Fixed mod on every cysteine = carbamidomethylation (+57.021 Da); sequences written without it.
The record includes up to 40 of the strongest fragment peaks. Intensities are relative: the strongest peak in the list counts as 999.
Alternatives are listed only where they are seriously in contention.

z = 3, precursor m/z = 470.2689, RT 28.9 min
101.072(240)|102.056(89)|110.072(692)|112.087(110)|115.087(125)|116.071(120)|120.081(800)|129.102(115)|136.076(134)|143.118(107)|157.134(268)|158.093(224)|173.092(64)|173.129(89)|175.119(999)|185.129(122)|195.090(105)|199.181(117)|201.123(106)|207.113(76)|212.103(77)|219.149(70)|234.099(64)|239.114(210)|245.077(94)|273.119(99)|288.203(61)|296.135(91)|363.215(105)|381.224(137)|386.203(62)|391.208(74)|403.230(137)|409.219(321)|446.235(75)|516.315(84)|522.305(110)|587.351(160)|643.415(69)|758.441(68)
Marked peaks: 175.119 y1, 403.230 y3, 516.315 y4, 587.351 y5, 239.114 b2, 296.135 b3, 409.219 b4, 522.305 b5, 158.093 y1-17, 273.119 y2-17, 386.203 y3-17, 391.208 b4-18, 381.224 a4, 157.134 int. AI-28, 173.092 int. TA, 185.129 int. AI, 101.072 immonium Q, 110.072 immonium H, 112.087 immonium R-17
Peptide: HTGIIQTAAILDR
Confidence: almost certain, 99%
Monoisotopic mass: 1407.7834 Da
Intensity explained: 61%
Protein match: Protocadherin Fat 4 (FAT4, Q6V0I7)
Residues: 1686-1698
Observed mass: 1407.785 Da
Order not fixed by the main ion series: H1-T2, Q6-A8, L11-D12

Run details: Sample species: Homo sapiens. The sample was digested using trypsin. Tandem mass spectra were obtained by HCD.